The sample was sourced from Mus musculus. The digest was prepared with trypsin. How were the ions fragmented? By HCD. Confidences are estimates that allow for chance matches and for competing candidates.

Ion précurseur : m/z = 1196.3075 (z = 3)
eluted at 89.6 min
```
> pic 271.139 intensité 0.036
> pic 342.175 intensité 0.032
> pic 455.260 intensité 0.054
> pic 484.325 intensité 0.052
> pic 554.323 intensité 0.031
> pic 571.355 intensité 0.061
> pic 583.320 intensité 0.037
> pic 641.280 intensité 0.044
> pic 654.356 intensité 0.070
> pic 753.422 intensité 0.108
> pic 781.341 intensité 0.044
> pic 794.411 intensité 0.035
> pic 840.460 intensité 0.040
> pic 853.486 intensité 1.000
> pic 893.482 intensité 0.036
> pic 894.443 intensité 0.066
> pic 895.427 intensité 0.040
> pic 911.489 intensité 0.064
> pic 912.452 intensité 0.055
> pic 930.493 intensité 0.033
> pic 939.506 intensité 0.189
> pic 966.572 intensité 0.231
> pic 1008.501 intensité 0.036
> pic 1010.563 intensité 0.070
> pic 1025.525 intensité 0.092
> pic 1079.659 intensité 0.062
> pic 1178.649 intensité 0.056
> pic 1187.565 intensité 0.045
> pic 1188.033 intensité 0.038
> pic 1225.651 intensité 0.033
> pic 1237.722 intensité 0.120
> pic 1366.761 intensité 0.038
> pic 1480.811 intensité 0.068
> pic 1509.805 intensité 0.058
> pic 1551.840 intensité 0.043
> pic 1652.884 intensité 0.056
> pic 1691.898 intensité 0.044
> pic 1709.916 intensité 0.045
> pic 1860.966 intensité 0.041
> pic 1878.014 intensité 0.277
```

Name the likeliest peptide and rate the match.
AQAALQAVSAVQSGNLSLPGATANEGTLLPGQSPVLR
Assignment confidence: very strong

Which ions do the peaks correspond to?
b3 (271.14); b4 (342.18); b5 (455.26); y4 (484.33); y5-NH3 (554.32); y5 (571.36); b6 (583.32); b7 (654.36); b8 (753.42); b9 (840.46); y8 (853.49); b10-H2O (893.48); b10 (911.49); y19-H2O++ (930.49); y19++ (939.51); y9 (966.57); b11 (1010.56); y10 (1079.66); b13 (1225.65); y12 (1237.72); y13 (1366.76); y14 (1480.81); b16 (1509.81); y15 (1551.84); y16 (1652.88); b18-H2O (1691.90); b18 (1709.92); y19-NH3 (1860.97); y19 (1878.01)

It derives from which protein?
Polypyrimidine tract-binding protein 3 (Ptbp3, Q8BHD7), residues 118 to 154.

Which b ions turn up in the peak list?
b3, b4, b5, b6, b7, b8, b9, b10, b11, b13, b16 and b18.

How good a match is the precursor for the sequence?
With a calculated m/z of 1196.3111, the error comes to -3.0 ppm.